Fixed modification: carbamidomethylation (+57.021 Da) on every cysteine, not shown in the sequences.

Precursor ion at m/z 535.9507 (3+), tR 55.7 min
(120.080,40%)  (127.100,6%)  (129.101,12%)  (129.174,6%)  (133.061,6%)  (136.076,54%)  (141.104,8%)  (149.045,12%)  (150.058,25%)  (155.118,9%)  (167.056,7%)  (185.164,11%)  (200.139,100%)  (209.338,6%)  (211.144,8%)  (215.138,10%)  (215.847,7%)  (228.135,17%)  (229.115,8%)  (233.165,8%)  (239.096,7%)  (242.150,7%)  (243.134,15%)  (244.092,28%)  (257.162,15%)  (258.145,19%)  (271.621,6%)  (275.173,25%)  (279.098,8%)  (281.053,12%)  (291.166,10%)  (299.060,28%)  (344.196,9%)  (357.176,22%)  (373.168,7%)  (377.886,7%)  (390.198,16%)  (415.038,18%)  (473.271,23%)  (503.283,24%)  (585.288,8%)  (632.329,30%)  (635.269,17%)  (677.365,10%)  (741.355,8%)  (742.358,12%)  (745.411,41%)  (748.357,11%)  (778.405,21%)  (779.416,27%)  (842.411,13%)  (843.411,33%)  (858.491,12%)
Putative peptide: YDIDQLIIEIDQK
Certainty: about even
Alternative assignments: YDLDQLIIEIDQK - about even
These differ only by I and L, which have the same mass.
What each peak is, assuming the first: 136.076 imm Y, 745.411 y6, 632.329 y5, 275.173 y2, 503.283 y4, 357.176 internal-IDQ, 258.145 y2-NH3, 635.269 b5, 390.198 y3, 257.162 y2-H2O, 129.101 y1-H2O, 858.491 y7, 748.357 b6, 279.098 b2, 373.168 y3-NH3

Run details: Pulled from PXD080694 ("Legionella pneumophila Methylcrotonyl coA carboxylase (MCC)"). The study covers Legionella pneumophila subsp. pneumophila and Legionella pneumophila subsp. pneumophila str. Philadelphia 1. The sample: strain: Philadelphia 1 (ATCC 33152); extract: StrepXT affinity purification, SDS-PAGE gel band. Proteolysis: trypsin. The experiment used Orbitrap Exploris 240 as its mass spectrometer.